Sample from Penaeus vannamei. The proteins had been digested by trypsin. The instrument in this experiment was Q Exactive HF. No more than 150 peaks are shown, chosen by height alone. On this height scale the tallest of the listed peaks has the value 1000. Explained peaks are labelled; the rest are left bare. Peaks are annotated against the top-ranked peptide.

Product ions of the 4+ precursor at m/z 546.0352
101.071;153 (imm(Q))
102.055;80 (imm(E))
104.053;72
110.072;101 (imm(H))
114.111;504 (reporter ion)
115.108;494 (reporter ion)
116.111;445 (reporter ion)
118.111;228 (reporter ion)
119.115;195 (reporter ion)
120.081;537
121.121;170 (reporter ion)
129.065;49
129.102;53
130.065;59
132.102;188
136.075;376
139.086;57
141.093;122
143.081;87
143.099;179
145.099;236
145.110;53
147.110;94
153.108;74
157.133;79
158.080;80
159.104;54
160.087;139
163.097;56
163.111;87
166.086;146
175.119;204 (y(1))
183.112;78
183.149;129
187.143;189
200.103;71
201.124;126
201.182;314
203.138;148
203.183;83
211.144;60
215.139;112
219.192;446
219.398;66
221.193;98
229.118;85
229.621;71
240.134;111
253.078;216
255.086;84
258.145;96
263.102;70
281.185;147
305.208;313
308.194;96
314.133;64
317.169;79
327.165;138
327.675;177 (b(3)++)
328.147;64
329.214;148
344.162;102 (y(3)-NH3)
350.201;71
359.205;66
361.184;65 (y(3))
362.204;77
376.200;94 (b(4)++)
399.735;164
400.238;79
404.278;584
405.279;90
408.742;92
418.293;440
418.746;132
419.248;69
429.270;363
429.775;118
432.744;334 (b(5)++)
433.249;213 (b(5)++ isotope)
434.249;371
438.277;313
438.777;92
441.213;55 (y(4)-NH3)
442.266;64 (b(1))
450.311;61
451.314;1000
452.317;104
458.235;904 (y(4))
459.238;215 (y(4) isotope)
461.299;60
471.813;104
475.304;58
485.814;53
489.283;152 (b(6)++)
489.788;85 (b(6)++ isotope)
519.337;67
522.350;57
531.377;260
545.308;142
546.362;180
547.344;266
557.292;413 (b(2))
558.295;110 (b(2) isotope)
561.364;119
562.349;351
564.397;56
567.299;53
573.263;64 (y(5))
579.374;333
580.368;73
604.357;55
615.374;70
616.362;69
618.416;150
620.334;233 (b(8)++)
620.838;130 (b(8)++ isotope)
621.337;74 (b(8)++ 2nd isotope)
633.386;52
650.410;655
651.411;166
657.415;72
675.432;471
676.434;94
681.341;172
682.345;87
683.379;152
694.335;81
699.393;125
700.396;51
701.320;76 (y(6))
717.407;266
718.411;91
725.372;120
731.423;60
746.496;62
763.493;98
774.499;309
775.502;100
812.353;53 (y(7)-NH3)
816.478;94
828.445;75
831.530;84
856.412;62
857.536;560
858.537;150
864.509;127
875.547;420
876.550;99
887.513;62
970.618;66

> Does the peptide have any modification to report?
Yes, it has an iTRAQ 8-plex tag on the N-terminus.

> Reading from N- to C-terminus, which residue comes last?
Arginine [R].

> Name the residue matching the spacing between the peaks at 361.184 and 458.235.
The gap is 97.051, which matches proline (P), residue mass 97.053.

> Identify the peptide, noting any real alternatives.
- [iTRAQ8plex]-HDPPLLFDIQQDPGER (confidence 99%)

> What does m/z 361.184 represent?
It is y(3) at m/z 361.184: the last 3 residues (GER), charge 1+.

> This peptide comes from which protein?
Putative arylsulfatase A isoform X3 (C7M84_022822, A0A423U5J8), residues 168 to 183.